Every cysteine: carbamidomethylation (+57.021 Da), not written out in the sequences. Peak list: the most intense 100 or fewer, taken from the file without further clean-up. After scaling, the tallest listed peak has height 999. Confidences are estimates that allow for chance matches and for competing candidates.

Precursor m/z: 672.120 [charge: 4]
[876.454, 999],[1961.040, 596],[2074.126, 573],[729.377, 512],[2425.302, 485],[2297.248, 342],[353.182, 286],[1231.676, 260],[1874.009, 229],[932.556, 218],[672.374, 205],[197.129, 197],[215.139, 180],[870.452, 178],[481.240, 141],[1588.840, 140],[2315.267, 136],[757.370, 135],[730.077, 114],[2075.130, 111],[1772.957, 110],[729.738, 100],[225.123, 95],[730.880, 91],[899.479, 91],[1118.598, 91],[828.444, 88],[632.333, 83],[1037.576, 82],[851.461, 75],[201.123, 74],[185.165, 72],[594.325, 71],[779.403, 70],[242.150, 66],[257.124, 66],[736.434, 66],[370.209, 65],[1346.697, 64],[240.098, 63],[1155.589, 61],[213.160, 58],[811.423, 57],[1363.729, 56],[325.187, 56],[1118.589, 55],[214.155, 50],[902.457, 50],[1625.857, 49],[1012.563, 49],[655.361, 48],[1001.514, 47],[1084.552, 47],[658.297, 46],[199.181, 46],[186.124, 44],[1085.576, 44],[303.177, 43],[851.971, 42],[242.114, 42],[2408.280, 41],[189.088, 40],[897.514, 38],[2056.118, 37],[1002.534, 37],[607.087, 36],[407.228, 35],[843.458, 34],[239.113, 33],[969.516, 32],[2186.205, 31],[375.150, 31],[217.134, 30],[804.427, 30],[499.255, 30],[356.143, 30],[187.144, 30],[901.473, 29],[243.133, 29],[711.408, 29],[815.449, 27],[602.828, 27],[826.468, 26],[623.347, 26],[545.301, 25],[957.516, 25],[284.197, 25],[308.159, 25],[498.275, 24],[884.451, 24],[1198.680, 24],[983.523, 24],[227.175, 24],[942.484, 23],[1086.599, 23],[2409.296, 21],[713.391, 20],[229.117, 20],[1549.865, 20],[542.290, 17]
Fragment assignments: 303.177: y3 +GAR; 545.301: y5 +LE; 632.333: y6 +S; 779.403: y7 +F; 876.454: y8 +P; 1118.598: y11 +GGK; 1231.676: y12 +L; 1346.697: y13 +D; 730.880: y14(2+) +N; 1588.840: y15 +K; 851.461: y16(2+) +L; 1772.957: y17 +A; 1874.009: y18 +T; 1961.040: y19 +S; 2074.126: y20 +L; 1037.576: y20(2+); 729.738: y21(3+) +I; 2315.267: y22 +Q; 243.133: b2 +EL; 499.255: b4 +QQ; 308.159: y6-17(2+); 2056.118: y20-18; 2297.248: y22-18; 2425.302: y23-18; 225.123: b2-18; 353.182: b3-18; 481.240: b4-18; 594.325: b5-18; 1549.865: b14-18; 804.427: b15-17(2+); 215.139: a2; 186.124: int. GK; 189.088: int. ST; 199.181: int. IL-28; 201.123: int. LS; 214.155: int. LQ-28; 227.175: int. IL; 229.117: int. DL; 242.150: int. LQ; 257.124: int. QQ; 370.209: int. LQQ; 730.077: y21(3+) isotope; 851.971: y16(2+) isotope; 2075.130: y20 isotope
Possible sequences:
1. ELQQILSTALKNDLGGKPFSLEGAR	99%
Chemical formula: C118H197N33O38
Calculated monoisotopic mass: 2684.4497 Da
Backbone bonds with an ion: 18 of 24
Source protein: Uncharacterized protein (NEMVEDRAFT_v1g243450, A7S7W7)
Position in protein: 531-555
Species: Nematostella vectensis
Measured neutral mass: 2684.451 Da
Order taken from the database: E1-L2, G15-K17, L21-E22, G23-R25

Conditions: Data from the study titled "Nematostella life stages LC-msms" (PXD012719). The biological material was derived from Nematostella vectensis. Protein digestion was performed with trypsin. Tandem mass spectra were obtained on Q Exactive. Charge deconvolution was applied to those fragments whose charge was readable.